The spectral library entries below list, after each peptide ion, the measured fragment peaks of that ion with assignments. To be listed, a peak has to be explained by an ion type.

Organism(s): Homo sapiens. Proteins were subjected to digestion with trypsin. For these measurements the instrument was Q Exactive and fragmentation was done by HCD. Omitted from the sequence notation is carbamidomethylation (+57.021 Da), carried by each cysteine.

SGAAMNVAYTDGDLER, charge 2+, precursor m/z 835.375
136.076=91 Imm-Y
145.061=104 b2
175.119=215 y1
216.098=465 b3
246.091=84 int. MN
287.135=322 b4
345.159=96 int. MNV
417.246=233 y3
515.192=201 b6-NH3
589.295=478 y5
614.262=113 b7-NH3
631.289=125 b7
704.323=126 y6
805.367=313 y7
968.435=639 y8
1039.470=999 y9
1138.536=295 y10
1252.582=390 y11
1383.618=142 y12
Probability: 99%

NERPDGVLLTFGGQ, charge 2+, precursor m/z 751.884
115.050=81 int. GG
120.081=467 Imm-F
130.050=357 y1-NH3
147.076=999 y1
187.071=270 y2-NH3
204.098=530 y2
205.098=105 int. FG
216.098=55 a2
221.128=122 int. TF-CO
244.093=76 b2
249.124=106 int. TF
261.119=463 y3
306.145=72 int. TFG
363.165=60 int. TFGG
400.193=124 b3
408.187=255 y4
441.228=59 b8²⁺
509.235=157 y5
548.293=57 b10²⁺
612.273=320 b5
740.368=91 a7
768.363=283 b7
853.451=133 a8
881.447=406 b8
966.538=204 a9
994.530=337 b9
1067.582=96 a10
1077.570=194 b10-H2O
1095.581=209 b10
1214.653=129 a11
1242.645=121 b11
1299.669=131 b12
1356.693=93 b13
Probability: 99%

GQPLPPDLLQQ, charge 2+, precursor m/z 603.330
84.045=235 Imm-Q-NH3
86.097=817 Imm-L/I
101.071=239 Imm-Q
129.066=139 y1-H2O
130.050=329 y1-NH3
147.076=554 y1
169.061=351 b2-NH3
183.149=523 int. PL-CO
186.087=963 b2
211.144=267 int. PL
213.088=84 int. PD
227.176=123 int. LL
242.150=132 int. LQ
257.124=287 y2-H2O
258.108=344 y2-NH3
275.135=145 y2
283.140=405 b3
310.140=274 int. PPD
326.171=112 int. PDL
368.229=122 a4
396.226=101 b4
423.224=265 int. LPPD
536.308=355 int. PPDLL
633.361=142 int. PLPPDL
664.366=217 int. PPDLLQ
793.409=114 y7-NH3
810.435=999 y7
Probability: 99%